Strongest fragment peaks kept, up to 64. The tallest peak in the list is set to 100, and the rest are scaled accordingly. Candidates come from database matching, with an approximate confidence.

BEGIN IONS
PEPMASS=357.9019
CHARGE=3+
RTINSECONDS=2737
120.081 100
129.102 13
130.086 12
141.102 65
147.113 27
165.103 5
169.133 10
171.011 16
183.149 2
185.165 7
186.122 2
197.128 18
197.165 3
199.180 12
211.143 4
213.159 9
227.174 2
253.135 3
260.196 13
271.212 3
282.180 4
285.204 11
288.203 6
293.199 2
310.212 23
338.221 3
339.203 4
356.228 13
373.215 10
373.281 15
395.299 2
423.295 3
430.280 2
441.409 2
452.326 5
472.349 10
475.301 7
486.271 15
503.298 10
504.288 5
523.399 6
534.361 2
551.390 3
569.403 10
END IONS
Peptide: [Carbamidomethyl]-KIGFPVLIK
Conf.: fair, 70%
Could also be: K[Carbamidomethyl]IGFPVLIK [speculative, 20%]
Protein match: Biotin carboxylase (lpg1829, Q5ZUG9) | Position in protein: 173-181 | Species: Legionella pneumophila
Identified fragments (first sequence):
120.081	imm(F)
141.102	b2-18^2+
147.113	y1
310.212	internal-PVL
197.128	internal-PV
373.281	y3
486.271	b4-17
129.102	y1-18
356.228	b3
260.196	y2
130.086	y1-17
199.180	internal-LI-28
285.204	y5^2+
569.403	y5
503.298	b4
169.133	internal-PV-28
472.349	y4
213.159	internal-VL
475.301	a4
185.165	internal-VL-28
339.203	b3-17
282.180	b2-17
271.212	a2
423.295	internal-PVLI
338.221	b3-18
227.174	internal-LI
186.122	b1

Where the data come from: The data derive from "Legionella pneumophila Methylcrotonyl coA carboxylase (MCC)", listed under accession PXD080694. The study's record names Legionella pneumophila subsp. pneumophila and Legionella pneumophila subsp. pneumophila str. Philadelphia 1. Protease: trypsin. Instrument of acquisition: Orbitrap Exploris 240.